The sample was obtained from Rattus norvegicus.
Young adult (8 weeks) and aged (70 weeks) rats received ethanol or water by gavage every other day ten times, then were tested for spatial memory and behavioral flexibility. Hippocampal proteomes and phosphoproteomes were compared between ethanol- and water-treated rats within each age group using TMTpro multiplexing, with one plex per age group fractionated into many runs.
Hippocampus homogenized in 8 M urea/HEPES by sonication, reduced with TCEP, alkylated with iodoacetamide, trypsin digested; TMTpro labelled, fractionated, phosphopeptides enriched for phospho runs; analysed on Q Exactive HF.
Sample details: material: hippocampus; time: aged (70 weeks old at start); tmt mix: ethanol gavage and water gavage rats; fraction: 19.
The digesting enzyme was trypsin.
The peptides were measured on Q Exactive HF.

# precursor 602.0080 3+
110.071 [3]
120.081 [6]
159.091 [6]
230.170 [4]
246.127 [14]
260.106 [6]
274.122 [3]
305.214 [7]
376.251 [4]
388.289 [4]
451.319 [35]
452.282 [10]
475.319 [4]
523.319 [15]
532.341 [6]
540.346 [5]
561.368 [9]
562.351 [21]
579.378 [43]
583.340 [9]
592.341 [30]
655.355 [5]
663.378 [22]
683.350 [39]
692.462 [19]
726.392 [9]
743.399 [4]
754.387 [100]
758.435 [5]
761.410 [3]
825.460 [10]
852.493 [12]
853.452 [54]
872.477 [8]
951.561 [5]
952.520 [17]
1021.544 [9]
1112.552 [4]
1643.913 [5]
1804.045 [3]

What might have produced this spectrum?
{"(+304.21)-FAC(+57.02)AVVC(+57.02)IQK(+304.21)": 0.99}

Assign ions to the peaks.
* 451.32 = y_1
* 579.38 = y_2
* 692.46 = y_3
* 852.49 = y_4
* 951.56 = y_5
* 452.28 = b_1
* 523.32 = b_2
* 683.35 = b_3
* 754.39 = b_4
* 853.45 = b_5
* 952.52 = b_6
* 1112.55 = b_7
* 561.37 = y_2-H2O
* 562.35 = y_2-NH3
* 655.36 = a_3
* 726.39 = a_4
* 825.46 = a_5
* 246.13 = internal-C(+57.02)I-CO
* 260.11 = internal-VC(+57.02)
* 274.12 = internal-C(+57.02)I
* 120.08 = Imm-F
* 305.21 = intact tag

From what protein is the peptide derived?
ATP-binding cassette sub-family E member 1 (Abce1, A6IYH8), residues 225 to 234.

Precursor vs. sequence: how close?
Calculation gives m/z 602.0084, hence an error of -0.6 ppm.

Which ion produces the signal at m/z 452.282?
Peak m/z 452.282 -> b_1: the first residue (F), charge 1+.